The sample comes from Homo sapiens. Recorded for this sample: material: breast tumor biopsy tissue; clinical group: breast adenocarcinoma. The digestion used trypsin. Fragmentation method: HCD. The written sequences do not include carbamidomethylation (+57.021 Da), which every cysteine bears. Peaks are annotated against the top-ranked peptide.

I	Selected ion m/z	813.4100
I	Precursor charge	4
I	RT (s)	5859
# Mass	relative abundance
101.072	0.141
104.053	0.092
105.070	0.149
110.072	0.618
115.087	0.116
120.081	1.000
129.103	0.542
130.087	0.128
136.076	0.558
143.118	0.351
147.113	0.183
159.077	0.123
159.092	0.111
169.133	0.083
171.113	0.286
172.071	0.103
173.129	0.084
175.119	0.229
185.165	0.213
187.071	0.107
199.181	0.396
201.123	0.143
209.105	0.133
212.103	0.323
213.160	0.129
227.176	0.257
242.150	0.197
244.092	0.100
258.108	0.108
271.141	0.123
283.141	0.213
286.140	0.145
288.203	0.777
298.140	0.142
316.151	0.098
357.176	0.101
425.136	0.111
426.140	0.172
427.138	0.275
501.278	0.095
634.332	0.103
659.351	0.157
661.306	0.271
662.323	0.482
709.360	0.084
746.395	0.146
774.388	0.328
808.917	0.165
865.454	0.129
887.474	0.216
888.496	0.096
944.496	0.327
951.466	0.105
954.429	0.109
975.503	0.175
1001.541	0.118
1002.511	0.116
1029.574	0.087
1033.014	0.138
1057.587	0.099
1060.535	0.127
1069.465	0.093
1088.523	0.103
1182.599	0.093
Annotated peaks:
* 175.119 = y1 +R
* 288.203 = y2 +L
* 1060.535 = y9
* 808.917 = y14++
* 865.454 = y15++ +L
* 975.503 = y17++ +GY
* 1033.014 = y18++ +D
* 1182.599 = y21++ +GIQ(deam)
* 661.306 = b5
* 774.388 = b6 +L
* 887.474 = b7 +I
* 944.496 = b8 +G
* 1057.587 = b9 +I
* 1088.523 = y19-H2O++
* 746.395 = a6
* 286.140 = int. GEV
* 357.176 = int. LQD
* 101.072 = immonium Q
* 120.081 = immonium F
* 136.076 = immonium Y
Likeliest peptide: RNDFQLIGIQ(deam)DGYLSLLQDSGEVREDLR (70%) or RNDFQLIGIQDGYLSLLQDSGEVREDLR selected as M+1 (20%)
The extra dalton could be deamidation or an isotope peak.
Species: Homo sapiens
Measured neutral mass: 3249.611 Da